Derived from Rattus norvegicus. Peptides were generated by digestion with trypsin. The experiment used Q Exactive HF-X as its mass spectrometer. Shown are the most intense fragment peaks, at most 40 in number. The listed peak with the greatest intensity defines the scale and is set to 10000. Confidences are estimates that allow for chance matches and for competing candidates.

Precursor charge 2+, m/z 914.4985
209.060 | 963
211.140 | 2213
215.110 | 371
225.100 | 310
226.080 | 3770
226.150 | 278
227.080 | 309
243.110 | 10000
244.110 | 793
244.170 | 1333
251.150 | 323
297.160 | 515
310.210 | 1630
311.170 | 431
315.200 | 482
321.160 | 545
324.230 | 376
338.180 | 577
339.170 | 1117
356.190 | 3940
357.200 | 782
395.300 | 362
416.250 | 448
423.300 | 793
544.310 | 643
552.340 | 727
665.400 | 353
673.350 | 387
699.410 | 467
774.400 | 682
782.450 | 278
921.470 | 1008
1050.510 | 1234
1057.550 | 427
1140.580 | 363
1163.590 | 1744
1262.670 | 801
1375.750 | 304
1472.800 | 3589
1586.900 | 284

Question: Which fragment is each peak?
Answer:
244.170 y(2)
315.200 y(3)
416.250 y(4)
544.310 y(5)
673.350 y(6)
774.400 y(7)
921.470 y(8)
1050.510 y(9)
1163.590 y(10)
1262.670 y(11)
1375.750 y(12)
1472.800 y(13)
243.110 b(2)
356.190 b(3)
665.400 b(6)
225.100 b(2)-H2O
226.080 b(2)-NH3
338.180 b(3)-H2O
339.170 b(3)-NH3
310.210 int(PLV)
324.230 int(LPL)
423.300 int(LPLV)
552.340 int(PLVIE)
699.410 int(PLVIEF)

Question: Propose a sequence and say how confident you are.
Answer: NQLPLVIEFTEQTAPK
P(correct): 99%
Runners-up: n/a